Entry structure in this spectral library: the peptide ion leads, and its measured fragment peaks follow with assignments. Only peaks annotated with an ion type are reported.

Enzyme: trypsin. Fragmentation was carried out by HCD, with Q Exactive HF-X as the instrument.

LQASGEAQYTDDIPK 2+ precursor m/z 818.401
(129.10,28%) [y1-H2O]
(130.09,7%) [y1-NH3]
(136.08,21%) [imm(Y)]
(147.11,21%) [y1]
(159.08,6%) [internal AS]
(200.10,11%) [internal QA]
(201.09,6%) [internal EA]
(225.12,21%) [b2-NH3]
(226.15,9%) [y2-H2O]
(242.15,86%) [b2]
(244.16,100%) [y2]
(274.10,9%) [internal SGE]
(313.19,19%) [b3]
(329.14,6%) [internal EAQ]
(357.25,8%) [y3]
(382.21,5%) [b4-H2O]
(400.22,6%) [b4]
(472.28,9%) [y4]
(587.29,6%) [y5]
(688.34,16%) [y6]
(752.85,9%) [y14-H2O²⁺]
(851.41,20%) [y7]
(979.46,8%) [y8]
(1033.47,14%) [y9-NH3]
(1050.50,19%) [y9]
(1236.56,18%) [y11]
(1323.60,28%) [y12]
(1394.64,45%) [y13]
(1505.68,6%) [y14-NH3]
Match confidence: 99%

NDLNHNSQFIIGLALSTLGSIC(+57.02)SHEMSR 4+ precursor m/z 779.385
(233.17,14%) [internal FI-CO]
(242.15,30%) [internal GLA]
(261.16,16%) [internal FI]
(284.19,12%) [internal IIG]
(355.23,25%) [internal IGLA]
(393.19,13%) [y3]
(453.20,10%) [b8-H2O²⁺]
(453.68,11%) [y7²⁺]
(462.20,18%) [b8²⁺]
(527.22,13%) [b9-NH3²⁺]
(535.74,54%) [b9²⁺]
(553.74,17%) [y9²⁺]
(582.25,38%) [y10²⁺]
(583.76,13%) [b10-NH3²⁺]
(592.28,25%) [b10²⁺]
(638.79,20%) [y11²⁺]
(659.29,18%) [y5]
(677.33,33%) [b12²⁺]
(689.32,38%) [y12²⁺]
(732.83,48%) [y13²⁺]
(733.33,50%) [y13²⁺ 13C]
(746.32,24%) [y6]
(789.37,30%) [y14²⁺]
(789.87,34%) [y14²⁺ 13C]
(824.89,25%) [y15²⁺]
(881.44,13%) [y16²⁺]
(906.35,63%) [y7]
(909.94,30%) [y17²⁺]
(923.39,51%) [b8]
(966.48,22%) [y18²⁺]
(1019.43,22%) [y8]
(1070.47,92%) [b9]
(1106.46,35%) [y9]
(1163.49,100%) [y10]
(1166.53,19%) [b10-NH3]
(1183.53,49%) [b10]
(1276.57,29%) [y11]
(1353.64,17%) [b12]
(1377.61,19%) [y12]
(1464.64,26%) [y13]
Match confidence: 99%

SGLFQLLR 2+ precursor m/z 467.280
(84.04,2%) [imm(Q-NH3)]
(86.10,100%) [imm(L/I)]
(101.07,2%) [imm(Q)]
(117.07,2%) [a2]
(120.08,23%) [imm(F)]
(143.12,4%) [internal GL-CO]
(145.06,4%) [b2]
(158.09,1%) [y1-NH3]
(171.11,1%) [internal GL]
(175.12,14%) [y1]
(199.18,3%) [internal LL-CO]
(227.18,3%) [internal LL]
(233.16,6%) [internal LF-CO]
(240.13,1%) [b3-H2O]
(258.15,10%) [b3]
(261.16,2%) [internal LF]
(271.18,2%) [y2-NH3]
(276.13,4%) [internal FQ]
(288.20,5%) [y2]
(338.71,4%) [y5²⁺]
(377.22,1%) [a4]
(389.21,2%) [internal LFQ]
(401.29,12%) [y3]
(405.21,1%) [b4]
(458.27,1%) [parent-H2O²⁺]
(511.33,2%) [y4-H2O]
(512.32,3%) [y4-NH3]
(529.34,21%) [y4]
(659.39,1%) [y5-NH3]
(676.41,30%) [y5]
(789.50,3%) [y6]
(846.51,1%) [y7]
Match confidence: 99%

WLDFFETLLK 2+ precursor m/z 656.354
(120.08,45%) [imm(F)]
(129.10,23%) [y1-H2O]
(130.09,11%) [y1-NH3]
(147.11,36%) [y1]
(159.09,94%) [imm(W)]
(260.20,12%) [y2]
(272.18,100%) [a2]
(300.17,14%) [b2]
(373.28,11%) [y3]
(378.17,8%) [internal FET]
(474.33,20%) [y4]
(750.44,20%) [y6]
(897.50,17%) [y7]
(1012.53,76%) [y8]
(1125.61,18%) [y9]
Match confidence: 99%